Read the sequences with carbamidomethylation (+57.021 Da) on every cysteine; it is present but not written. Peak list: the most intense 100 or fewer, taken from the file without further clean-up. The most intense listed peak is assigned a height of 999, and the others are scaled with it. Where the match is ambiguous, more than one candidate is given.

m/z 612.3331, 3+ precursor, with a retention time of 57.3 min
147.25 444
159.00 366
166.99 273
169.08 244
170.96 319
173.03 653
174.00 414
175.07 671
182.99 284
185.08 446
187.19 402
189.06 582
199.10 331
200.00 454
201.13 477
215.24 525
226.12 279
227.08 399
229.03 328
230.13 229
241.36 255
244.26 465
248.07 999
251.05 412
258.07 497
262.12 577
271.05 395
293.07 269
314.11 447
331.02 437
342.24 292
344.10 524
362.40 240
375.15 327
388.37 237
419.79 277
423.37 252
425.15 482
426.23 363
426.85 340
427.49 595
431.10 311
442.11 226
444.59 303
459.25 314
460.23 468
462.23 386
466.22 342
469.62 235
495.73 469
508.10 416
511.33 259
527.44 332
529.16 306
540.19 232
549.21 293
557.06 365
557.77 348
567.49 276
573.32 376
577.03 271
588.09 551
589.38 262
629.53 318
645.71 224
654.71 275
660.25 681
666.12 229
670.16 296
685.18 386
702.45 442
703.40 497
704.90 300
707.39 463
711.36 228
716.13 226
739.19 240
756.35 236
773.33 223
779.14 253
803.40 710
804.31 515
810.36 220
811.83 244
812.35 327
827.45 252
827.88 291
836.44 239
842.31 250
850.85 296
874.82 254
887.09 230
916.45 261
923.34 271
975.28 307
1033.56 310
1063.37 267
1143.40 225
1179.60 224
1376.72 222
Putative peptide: SEDKAEIMKTLEVLTK (almost certain, 99%)
Mods: none
Chemical formula: C79H139N19O28S
Error: +0.9 ppm
Backbone bonds with an ion: 10 of 15
Protein: RNA-binding protein 26 (RBM26, Q5T8P6)
Position in protein: 767-782
Order not fixed by the main ion series: D3-E6, E12-L14
Peak labels: 147.25 [y1]; 248.07 [y2]; 589.38 [y5]; 702.45 [y6]; 803.40 [y7]; 466.22 [y8++]; 810.36 [y14++]; 874.82 [y15++]; 660.25 [b6]; 773.33 [b7]; 567.49 [b10++]; 756.35 [b7-NH3]; 189.06 [a2]; 460.23 [y4 or b4]

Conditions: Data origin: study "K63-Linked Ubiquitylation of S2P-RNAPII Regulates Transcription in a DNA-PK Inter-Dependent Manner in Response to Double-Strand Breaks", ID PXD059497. The sample comes from Homo sapiens. The peptides come from proteins digested with trypsin. The instrument was Orbitrap Fusion Lumos, and the fragmentation method was HCD. Fragment tolerance: 0.5 m/z.